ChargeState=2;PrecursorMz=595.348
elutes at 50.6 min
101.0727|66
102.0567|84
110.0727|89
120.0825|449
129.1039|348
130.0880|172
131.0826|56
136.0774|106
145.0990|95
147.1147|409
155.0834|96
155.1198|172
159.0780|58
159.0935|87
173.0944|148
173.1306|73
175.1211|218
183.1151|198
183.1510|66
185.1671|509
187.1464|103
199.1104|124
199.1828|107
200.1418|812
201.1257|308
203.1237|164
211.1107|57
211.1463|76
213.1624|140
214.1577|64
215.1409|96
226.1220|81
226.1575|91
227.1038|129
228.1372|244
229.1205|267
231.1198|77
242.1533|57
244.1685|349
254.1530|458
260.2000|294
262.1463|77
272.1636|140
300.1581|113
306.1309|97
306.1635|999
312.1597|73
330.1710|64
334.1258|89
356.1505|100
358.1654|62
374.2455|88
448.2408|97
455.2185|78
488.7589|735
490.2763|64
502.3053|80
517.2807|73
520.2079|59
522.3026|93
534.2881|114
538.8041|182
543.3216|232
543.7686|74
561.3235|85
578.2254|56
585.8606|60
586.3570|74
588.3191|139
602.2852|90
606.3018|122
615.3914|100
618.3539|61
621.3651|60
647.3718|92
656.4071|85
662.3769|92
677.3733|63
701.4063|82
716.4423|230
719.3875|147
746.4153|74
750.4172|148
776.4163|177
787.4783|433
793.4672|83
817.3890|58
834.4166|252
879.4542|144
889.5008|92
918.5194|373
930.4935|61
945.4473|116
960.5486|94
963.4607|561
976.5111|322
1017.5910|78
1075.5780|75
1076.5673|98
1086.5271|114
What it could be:
  LPWHIPADLK (95%)
Modifications: none; Theoretical neutral mass: 1188.6655 Da; Observed mass: 1188.681 Da; Residues whose order the peaks leave open: P6-D8
Labelled peaks:
110.0727	Imm-H
129.1039	y(1)-18
130.0880	y(1)-17
147.1147	y(1)
159.0935	Imm-W
183.1510	a(2)
211.1463	b(2)
260.2000	y(2)
272.1636	y(5)(2+)
490.2763	y(8)(2+)
534.2881	b(4)
538.8041	y(9)(2+)
543.3216	y(5)
647.3718	b(5)
656.4071	y(6)
793.4672	y(7)
930.4935	b(8)
Looks chimeric with: ATVMATLQNLK/2 at m/z 595.33, with b(2) 173.0944, y(3) 374.2455, y(4) 502.3053, y(5) 615.3914, y(6) 716.4423, y(7) 787.4783, y(8) 918.5194, y(9) 1017.5910

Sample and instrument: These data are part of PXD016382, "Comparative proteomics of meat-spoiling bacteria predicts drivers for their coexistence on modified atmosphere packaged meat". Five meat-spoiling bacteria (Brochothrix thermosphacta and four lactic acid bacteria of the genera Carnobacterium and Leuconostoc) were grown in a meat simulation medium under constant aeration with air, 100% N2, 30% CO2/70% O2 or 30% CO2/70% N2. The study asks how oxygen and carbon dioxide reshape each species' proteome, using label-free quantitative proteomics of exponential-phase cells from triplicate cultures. Experimental condition: material: bacterial cells; medium: meat simulation medium; time: exponential growth phase. The peptides result from digestion with trypsin. The mass spectrometer used was Q Exactive HF-X, with HCD as the fragmentation method.